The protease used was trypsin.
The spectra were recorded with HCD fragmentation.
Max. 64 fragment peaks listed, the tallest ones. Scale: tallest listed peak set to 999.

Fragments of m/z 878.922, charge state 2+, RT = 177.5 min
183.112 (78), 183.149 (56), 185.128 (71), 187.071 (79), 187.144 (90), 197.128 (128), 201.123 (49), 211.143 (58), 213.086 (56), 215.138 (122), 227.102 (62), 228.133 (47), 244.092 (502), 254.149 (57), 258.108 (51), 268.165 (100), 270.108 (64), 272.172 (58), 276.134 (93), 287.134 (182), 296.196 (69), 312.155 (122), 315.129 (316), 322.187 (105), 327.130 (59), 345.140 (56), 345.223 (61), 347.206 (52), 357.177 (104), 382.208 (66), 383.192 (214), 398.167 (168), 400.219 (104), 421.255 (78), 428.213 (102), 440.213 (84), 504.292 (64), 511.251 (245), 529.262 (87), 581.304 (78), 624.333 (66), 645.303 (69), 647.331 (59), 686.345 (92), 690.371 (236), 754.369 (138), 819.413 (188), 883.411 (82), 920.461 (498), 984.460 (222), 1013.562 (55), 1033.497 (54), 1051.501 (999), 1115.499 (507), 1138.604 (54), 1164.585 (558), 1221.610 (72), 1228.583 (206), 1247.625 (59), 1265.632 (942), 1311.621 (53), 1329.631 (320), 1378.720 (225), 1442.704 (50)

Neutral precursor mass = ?
1755.829 Da, found by subtracting 1.00728 from the m/z and multiplying the difference by 2.

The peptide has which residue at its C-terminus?
Arginine (R).

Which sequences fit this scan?
GADALTIMTEWM(+15.99)VFR
Conf.: near certain

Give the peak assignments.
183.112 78 ?
183.149 56 ?
185.128 71 ?
187.071 79 ?
187.144 90 ?
197.128 128 ?
201.123 49 ?
211.143 58 ?
213.086 56 ?
215.138 122 ?
227.102 62 ?
228.133 47 ?
244.092 502 b3
254.149 57 ?
258.108 51 int ADA
268.165 100 ?
270.108 64 ?
272.172 58 ?
276.134 93 ?
287.134 182 a4
296.196 69 ?
312.155 122 ?
315.129 316 b4
322.187 105 y2
327.130 59 ?
345.140 56 ?
345.223 61 ?
347.206 52 ?
357.177 104 ?
382.208 66 ?
383.192 214 ?
398.167 168 ?
400.219 104 a5
421.255 78 y3
428.213 102 b5
440.213 84 ?
504.292 64 y4-CH4SO
511.251 245 b6-H2O
529.262 87 b6
581.304 78 ?
624.333 66 b7-H2O
645.303 69 ?
647.331 59 ?
686.345 92 ?
690.371 236 y5-CH4SO
754.369 138 y5
819.413 188 y6-CH4SO
883.411 82 y6
920.461 498 y7-CH4SO
984.460 222 y7
1013.562 55 ?
1033.497 54 ?
1051.501 999 y8-CH4SO
1115.499 507 y8
1138.604 54 ?
1164.585 558 y9-CH4SO
1221.610 72 ?
1228.583 206 y9
1247.625 59 ?
1265.632 942 y10-CH4SO
1311.621 53 y10-H2O
1329.631 320 y10
1378.720 225 y11-CH4SO
1442.704 50 y11

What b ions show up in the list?
b3, b4, b5 and b6.